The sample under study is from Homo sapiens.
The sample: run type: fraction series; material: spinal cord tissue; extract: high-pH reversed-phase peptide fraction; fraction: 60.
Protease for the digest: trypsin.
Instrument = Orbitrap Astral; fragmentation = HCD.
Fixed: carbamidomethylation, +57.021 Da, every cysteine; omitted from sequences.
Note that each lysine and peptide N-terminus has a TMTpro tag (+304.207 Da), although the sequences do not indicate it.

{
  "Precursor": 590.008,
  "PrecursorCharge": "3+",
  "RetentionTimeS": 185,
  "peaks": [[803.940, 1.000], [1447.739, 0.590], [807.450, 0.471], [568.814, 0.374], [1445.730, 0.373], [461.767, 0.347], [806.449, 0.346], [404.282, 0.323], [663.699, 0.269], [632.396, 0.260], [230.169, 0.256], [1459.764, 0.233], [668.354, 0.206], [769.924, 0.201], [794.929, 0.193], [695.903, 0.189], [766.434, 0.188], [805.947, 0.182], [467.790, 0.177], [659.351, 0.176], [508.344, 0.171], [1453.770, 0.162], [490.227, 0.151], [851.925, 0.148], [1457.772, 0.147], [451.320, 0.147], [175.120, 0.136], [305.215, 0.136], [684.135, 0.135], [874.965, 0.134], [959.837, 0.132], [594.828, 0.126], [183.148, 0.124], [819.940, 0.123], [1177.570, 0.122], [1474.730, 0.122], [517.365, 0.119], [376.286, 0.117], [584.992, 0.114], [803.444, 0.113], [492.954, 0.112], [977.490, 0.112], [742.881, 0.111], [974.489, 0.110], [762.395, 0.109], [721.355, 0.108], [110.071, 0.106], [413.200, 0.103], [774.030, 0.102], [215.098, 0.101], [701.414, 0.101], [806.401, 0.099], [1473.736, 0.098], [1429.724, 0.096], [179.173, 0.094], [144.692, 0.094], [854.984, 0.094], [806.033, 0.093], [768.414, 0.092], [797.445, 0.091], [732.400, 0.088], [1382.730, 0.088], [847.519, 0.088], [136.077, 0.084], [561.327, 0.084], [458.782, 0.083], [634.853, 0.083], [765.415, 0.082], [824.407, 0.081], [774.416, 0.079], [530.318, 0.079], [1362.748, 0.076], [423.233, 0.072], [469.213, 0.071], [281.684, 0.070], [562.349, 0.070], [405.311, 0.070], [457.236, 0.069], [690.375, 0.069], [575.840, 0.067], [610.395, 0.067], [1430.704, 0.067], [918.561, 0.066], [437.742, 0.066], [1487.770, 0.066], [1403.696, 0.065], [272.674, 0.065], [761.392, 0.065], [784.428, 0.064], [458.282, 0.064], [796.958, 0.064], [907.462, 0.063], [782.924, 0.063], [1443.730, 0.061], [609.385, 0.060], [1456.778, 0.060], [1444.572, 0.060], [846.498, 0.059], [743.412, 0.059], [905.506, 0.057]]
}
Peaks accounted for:
- y7²⁺, 568.81
- y5²⁺, 461.77
- b1, 404.28
- b3, 632.40
- y4, 766.43
- b9²⁺, 659.35
- y1, 451.32
- whole tag, 305.22
- b8²⁺, 594.83
- b2, 517.37
- a1, 376.29
- b7²⁺, 530.32
- y2-H2O²⁺, 281.68
- y2-H2O, 562.35
- b5, 846.50
- y5-NH3, 905.51
Leading candidate: VIDVDRGEEK (99%)
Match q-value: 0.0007 | Protein match: Aquaporin-4 (AQP4, P55087) | Organism: Homo sapiens | Precursor neutral mass: 1767.002 Da | Order taken from the database: V4-D5